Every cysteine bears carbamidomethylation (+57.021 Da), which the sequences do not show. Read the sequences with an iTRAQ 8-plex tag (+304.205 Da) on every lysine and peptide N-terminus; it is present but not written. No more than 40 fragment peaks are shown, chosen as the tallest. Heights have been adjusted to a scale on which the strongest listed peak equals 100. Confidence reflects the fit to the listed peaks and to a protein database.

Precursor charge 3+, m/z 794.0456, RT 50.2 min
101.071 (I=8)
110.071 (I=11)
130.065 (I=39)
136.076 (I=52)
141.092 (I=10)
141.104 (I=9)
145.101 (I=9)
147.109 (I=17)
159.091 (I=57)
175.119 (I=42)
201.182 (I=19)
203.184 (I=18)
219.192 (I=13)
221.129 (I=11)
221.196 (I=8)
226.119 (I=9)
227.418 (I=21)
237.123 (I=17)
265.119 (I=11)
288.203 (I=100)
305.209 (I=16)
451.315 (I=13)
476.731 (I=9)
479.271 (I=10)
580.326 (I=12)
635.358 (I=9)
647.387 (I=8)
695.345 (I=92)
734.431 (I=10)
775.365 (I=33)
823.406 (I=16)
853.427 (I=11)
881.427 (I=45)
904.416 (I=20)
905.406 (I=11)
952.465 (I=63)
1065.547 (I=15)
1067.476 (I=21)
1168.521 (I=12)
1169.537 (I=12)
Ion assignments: 175.12 y1; 288.20 y2; 775.37 y7; 904.42 y8; 1067.48 y9; 1168.52 y10; 479.27 b2; 580.33 b3; 695.35 b4; 881.43 b5; 952.47 b6; 1065.55 b7; 237.12 internal TY-CO; 265.12 internal TY; 136.08 Y immonium; 159.09 W immonium
Possible peptides:
1. SSTDWALFTYEGNSNDIR, probability 0.99
Chemical formula: C97[13C]7H154N27[15N]O36; Mass error: -5.7 ppm; Intensity explained: 66%; Bond coverage: 12 of 17; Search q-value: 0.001

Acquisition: The biological material was derived from Capra hircus. Conditions of this sample: strain: Anhui white goat; material: ovary; itraq mix: prepubertal and pubertal ovaries. Proteolytic enzyme: trypsin. Mass spectrometer: Q Exactive HF.